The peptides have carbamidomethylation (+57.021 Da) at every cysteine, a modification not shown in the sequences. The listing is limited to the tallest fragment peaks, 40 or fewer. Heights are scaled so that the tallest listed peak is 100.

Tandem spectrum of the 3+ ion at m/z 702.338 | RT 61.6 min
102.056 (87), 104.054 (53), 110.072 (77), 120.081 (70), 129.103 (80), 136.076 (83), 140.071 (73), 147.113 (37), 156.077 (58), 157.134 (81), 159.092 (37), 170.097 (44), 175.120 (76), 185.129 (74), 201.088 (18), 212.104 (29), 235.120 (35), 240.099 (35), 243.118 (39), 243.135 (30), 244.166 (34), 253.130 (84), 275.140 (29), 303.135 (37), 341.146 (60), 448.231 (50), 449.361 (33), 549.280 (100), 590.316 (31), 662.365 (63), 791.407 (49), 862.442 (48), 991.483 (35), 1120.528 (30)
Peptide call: AIIESPGGEMEEAELTSWR, 0.99
PTMs: none
Elemental formula: C90H141N23O33S
Calculated mass: 2103.9783 Da
Matched intensity: 53%
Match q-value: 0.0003
From protein: C4a anaphylatoxin (LOC100059239, A0A9L0R7H5)
Organism: Equus caballus
Neutral mass: 2103.992 Da
Specificity: one end was not made by the enzyme
Residues whose order the peaks leave open: A1-I2, I3-M10, S17-W18
Peak identities:
102.056 imm. E
104.054 imm. M
157.134 a2
159.092 imm. W
175.120 y1
185.129 b2
201.088 int. EA
212.104 int. PGG
243.135 int. IE
275.140 y4^2
341.146 int. PGGE
448.231 y3
549.280 y4
662.365 y5
791.407 y6
862.442 y7
991.483 y8
1120.528 y9

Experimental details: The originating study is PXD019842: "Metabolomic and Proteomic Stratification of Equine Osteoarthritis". The sample material stems from Equus caballus. Conditions of this sample: material: synovial fluid; extract: ProteoMiner depleted. Proteins were subjected to digestion with trypsin. The instrument was Q Exactive.